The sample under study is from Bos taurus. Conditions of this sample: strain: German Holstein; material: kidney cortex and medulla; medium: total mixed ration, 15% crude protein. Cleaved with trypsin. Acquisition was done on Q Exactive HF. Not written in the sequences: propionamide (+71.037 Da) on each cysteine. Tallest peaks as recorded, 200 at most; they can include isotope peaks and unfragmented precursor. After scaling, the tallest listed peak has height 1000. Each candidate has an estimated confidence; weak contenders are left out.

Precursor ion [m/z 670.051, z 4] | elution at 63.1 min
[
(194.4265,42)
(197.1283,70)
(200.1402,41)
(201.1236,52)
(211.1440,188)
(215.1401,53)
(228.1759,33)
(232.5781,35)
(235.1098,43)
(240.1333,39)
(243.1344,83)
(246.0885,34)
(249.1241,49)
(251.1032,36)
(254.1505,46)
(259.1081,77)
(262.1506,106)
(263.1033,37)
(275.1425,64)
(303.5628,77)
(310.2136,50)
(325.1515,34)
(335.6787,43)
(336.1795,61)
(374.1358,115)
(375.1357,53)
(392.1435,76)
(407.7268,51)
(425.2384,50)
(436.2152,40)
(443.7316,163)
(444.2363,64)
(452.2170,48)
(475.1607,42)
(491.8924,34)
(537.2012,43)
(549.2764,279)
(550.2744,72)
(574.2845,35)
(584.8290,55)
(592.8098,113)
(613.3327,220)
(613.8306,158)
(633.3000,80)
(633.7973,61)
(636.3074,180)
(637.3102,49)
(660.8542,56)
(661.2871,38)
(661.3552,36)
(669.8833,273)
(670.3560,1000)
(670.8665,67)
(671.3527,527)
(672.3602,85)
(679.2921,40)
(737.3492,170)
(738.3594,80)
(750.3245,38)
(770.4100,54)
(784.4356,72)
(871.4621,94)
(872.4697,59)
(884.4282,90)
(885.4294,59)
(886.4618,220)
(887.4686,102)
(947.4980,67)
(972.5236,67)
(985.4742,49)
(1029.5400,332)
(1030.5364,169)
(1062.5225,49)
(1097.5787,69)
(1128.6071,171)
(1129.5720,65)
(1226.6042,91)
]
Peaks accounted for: 452.22 = y3+ +NYR, 549.28 = y4+ +P, 275.14 = y4++, 636.31 = y5+ +S, 737.35 = y6+ +T, 884.43 = y7+ +F, 985.47 = y8+ +T, 1226.60 = y11+ +PSG, 263.10 = b2+ +FD, 679.29 = b6+, 750.32 = b7+ +A, 633.30 = y12-H2O++, 661.29 = b6-H2O+, 235.11 = a2+, 375.14 = int. EAC, 633.80 = y12-H2O++ 13C, 637.31 = y5+ 13C, 738.36 = y6+ 13C, 885.43 = y7+ 13C
Possible sequences:
1. FDSSLEACGGDLQGPSGTFTSPNYR (high)
Modified residues: only the fixed ones
Calculated mass: 2676.1762 Da
Intensity explained: 20%
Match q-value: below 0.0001
Organism: Bos taurus
Measured neutral mass: 2676.175 Da
Likely also present: LPVGTTATLYFR (2+, m/z 669.87): 211.14 = b2+, 310.21 = b3+, 871.46 = y7+, 1029.54 = y9+, 1128.61 = y10+